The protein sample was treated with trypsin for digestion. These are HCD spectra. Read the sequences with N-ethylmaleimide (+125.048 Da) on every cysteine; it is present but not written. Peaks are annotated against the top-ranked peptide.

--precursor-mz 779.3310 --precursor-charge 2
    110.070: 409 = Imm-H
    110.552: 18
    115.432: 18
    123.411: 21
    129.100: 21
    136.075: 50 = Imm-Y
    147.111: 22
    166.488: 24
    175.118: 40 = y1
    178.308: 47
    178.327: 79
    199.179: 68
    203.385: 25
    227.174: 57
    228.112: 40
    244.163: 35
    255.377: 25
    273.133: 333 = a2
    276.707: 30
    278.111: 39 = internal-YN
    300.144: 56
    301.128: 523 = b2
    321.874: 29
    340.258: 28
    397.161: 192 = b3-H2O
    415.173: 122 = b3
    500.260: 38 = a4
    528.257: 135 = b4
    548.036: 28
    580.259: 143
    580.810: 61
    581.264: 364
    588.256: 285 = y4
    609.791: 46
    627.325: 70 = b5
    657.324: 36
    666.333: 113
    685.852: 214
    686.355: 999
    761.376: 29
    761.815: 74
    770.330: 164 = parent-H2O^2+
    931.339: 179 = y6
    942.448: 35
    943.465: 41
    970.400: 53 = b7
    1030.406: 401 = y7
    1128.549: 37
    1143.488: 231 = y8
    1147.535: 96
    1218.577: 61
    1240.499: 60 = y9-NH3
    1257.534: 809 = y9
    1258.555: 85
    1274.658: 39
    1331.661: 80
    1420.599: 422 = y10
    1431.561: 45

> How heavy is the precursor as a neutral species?
Subtract 1.00728 from the m/z and multiply the result by 2: 1556.647 Da.

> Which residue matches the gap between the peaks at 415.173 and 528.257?
That is a gap of 113.084, so it matches leucine or isoleucine (L/I) (residue mass 113.084).

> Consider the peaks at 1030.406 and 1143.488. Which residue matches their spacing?
Spacing 113.082 -> leucine or isoleucine (L/I), residue mass 113.084.

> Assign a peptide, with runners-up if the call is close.
HYNIVCDGCQR
Probability correct: 0.99

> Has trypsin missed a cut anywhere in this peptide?
It has none.

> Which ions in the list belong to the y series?
y1, y4, y6, y7, y8, y9 and y10.

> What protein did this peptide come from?
ZZ-type domain-containing protein (FGENESH: predicted gene_8.162, A0A0K3CMQ8, Rhodotorula toruloides), residues 410 to 420.